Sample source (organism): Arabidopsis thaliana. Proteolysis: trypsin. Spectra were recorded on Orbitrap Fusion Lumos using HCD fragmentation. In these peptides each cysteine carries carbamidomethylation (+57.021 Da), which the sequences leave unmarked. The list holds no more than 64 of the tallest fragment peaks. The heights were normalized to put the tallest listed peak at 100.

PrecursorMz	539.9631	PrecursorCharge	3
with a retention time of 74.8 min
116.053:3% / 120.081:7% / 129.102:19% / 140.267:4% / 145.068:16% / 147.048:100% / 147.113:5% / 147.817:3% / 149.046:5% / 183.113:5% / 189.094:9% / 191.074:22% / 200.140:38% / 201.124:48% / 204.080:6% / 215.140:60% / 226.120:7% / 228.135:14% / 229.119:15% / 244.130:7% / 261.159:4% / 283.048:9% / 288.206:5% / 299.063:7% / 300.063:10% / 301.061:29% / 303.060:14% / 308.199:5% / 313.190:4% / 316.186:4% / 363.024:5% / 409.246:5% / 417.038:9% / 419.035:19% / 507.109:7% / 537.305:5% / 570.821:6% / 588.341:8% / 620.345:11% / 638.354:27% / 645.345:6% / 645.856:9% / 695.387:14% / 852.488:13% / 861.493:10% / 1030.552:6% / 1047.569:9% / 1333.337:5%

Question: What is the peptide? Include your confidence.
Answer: {"DLVDKWSRPIFNK": "99%"}

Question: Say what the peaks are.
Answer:
201.124 → a2
129.102 → y1-H2O
229.119 → b2
695.387 → y11++
861.493 → y7
645.856 → y10++
1047.569 → y8
588.341 → y9++
120.081 → immonium F
244.130 → y2-NH3
1030.552 → y8-NH3
147.113 → y1
261.159 → y2

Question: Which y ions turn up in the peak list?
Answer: y1, y2, y7, y8, y9, y10 and y11.